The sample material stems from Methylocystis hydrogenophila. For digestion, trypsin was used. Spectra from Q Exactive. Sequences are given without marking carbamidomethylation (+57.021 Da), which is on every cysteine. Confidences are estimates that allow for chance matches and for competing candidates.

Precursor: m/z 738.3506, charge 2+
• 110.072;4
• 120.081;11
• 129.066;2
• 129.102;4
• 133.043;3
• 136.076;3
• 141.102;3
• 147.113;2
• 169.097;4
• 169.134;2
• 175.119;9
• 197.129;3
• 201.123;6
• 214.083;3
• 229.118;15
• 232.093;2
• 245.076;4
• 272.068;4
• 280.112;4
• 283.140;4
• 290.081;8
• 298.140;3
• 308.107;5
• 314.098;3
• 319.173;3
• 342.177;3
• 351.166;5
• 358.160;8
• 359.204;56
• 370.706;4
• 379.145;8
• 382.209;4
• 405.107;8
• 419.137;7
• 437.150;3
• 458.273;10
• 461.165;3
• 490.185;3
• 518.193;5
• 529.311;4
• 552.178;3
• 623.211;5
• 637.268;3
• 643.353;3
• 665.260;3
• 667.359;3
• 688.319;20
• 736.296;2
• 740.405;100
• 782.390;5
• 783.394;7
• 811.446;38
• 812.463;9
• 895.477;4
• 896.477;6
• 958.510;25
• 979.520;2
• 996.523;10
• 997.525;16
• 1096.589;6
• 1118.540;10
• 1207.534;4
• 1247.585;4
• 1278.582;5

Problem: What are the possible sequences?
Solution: LDECFAPNAVPSR
Confidence in the match: very high, 99%
Also possible: none

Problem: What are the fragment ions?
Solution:
175.119: y1
359.204: y3
458.273: y4
529.311: y5
643.353: y6
740.405: y7
370.706: y7^2
811.446: y8
958.510: y9
1118.540: y10
1247.585: y11
229.118: b2
358.160: b3
518.193: b4
665.260: b5
736.296: b6
342.177: y3-NH3
201.123: a2
637.268: a5
141.102: internal AP-CO
169.097: internal AP
169.134: internal VP-CO
197.129: internal VP
245.076: internal DE
272.068: internal EC-H2O
280.112: internal CF-CO
283.140: internal APN
290.081: internal EC
308.107: internal CF
379.145: internal CFA
382.209: internal PNAV
405.107: internal DEC
419.137: internal ECF-H2O
437.150: internal ECF
552.178: internal DECF
120.081: imm. F
133.043: imm. C(cam)

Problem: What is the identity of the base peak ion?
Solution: m/z 740.405 is assigned as y7, that is, the last 7 residues (PNAVPSR), charge 1+.